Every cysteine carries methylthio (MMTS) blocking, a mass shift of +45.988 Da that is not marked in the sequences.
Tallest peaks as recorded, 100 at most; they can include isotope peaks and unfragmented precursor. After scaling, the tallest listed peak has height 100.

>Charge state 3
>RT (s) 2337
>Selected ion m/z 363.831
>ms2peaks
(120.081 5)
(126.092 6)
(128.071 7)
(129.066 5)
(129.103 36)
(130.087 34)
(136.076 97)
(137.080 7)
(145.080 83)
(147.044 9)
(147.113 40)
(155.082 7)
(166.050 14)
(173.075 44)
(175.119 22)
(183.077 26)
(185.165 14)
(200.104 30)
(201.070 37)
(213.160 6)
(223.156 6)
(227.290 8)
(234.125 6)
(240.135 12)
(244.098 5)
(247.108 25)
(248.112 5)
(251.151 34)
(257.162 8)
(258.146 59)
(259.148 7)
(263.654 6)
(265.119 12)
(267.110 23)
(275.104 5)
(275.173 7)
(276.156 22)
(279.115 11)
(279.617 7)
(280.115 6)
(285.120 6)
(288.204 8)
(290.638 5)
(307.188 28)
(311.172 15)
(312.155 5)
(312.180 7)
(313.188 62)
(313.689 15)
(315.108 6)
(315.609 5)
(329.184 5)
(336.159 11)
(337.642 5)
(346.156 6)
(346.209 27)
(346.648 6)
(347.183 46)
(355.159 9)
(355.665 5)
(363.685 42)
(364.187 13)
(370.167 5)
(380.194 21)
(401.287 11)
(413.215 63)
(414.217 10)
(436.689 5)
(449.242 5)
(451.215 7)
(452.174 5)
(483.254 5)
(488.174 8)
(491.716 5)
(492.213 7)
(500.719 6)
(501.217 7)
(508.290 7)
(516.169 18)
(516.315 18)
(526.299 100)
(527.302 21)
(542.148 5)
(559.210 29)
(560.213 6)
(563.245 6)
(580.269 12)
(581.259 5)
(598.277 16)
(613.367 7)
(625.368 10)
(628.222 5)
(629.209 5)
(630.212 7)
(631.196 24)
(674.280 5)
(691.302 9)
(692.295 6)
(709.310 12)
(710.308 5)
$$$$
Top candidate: AQYEDIAQK and an aluminium ion in place of three protons (+23.958 Da), position not fixed by the fragments 0.90
Precursor neutral mass: 1088.471 Da
Annotation: 129.103 y1-H2O, 130.087 y1-NH3, 136.076 imm(Y), 137.080 imm(Y) iso1, 147.113 y1, 183.077 b2-NH3, 200.104 b2, 257.162 y2-H2O, 258.146 y2-NH3, 259.148 y2-NH3 iso1, 275.173 y2, 290.638 y5-H2O++, 313.188 IAQ internal, 329.184 y3-NH3, 346.209 y3, 355.159 y6-H2O++, 436.689 y7-H2O++, 452.174 D(al)IAQ internal, 492.213 b4, 500.719 y8-H2O++, 501.217 y8-NH3++, 580.269 y5-H2O, 581.259 y5-NH3, 598.277 y5, 631.196 b5, 709.310 y6-H2O, 710.308 y6-H2O iso1

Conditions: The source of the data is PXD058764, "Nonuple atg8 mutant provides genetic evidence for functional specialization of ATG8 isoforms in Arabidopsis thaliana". The analysed material came from Arabidopsis thaliana. Conditions of this sample: strain: Col-0; material: seedlings, 7-day-old; extract: streptavidin pull-down of biotinylated proteins, on-bead trypsin digest. Protein digestion was performed with trypsin. Fragmentation by HCD; spectra measured on Orbitrap Exploris 480.